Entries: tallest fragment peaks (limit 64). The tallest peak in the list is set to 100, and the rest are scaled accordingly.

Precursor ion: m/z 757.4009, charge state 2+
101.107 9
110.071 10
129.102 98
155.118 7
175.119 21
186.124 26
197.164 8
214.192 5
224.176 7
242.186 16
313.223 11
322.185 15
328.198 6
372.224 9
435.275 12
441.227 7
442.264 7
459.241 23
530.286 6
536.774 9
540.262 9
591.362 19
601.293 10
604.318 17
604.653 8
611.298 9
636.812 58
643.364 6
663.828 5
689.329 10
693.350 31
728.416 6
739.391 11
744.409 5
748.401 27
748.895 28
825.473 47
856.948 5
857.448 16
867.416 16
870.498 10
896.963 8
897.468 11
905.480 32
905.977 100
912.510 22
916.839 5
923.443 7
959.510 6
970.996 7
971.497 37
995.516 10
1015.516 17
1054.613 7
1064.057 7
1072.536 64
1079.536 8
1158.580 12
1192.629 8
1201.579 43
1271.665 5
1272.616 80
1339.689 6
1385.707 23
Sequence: KLAEGCSPHGVIFR (99%)
Formula: C67H108N20O18S
Mass error: +0.1 ppm
Intensity explained: 54%
Bonds covered: 12 of 13
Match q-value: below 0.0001
Identified fragments:
175.119 → y1
322.185 → y2
435.275 → y3
591.362 → y5
728.416 → y6
825.473 → y7
912.510 → y8
1015.516 → y9
1072.536 → y10
536.774 → y10++
1201.579 → y11
601.293 → y11++
1272.616 → y12
636.812 → y12++
1385.707 → y13
693.350 → y13++
242.186 → b2
313.223 → b3
442.264 → b4
689.329 → b7
923.443 → b9
1079.536 → b11
540.262 → b11++
1192.629 → b12
1339.689 → b13
224.176 → b2-H2O
101.107 → a1
214.192 → a2
748.401 → precursor-H2O++
748.895 → precursor-NH3++
110.071 → H immonium

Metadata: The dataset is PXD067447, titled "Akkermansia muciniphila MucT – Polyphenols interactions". The sample comes from Akkermansia muciniphila ATCC BAA-835. Recorded for this sample: strain: MucT (ATCC BAA-835); material: cells; medium: basal medium; treatment: vehicle control; time: 12 h. Digestion protease: trypsin. Precursors were fragmented using HCD; instrument: Orbitrap Exploris 480.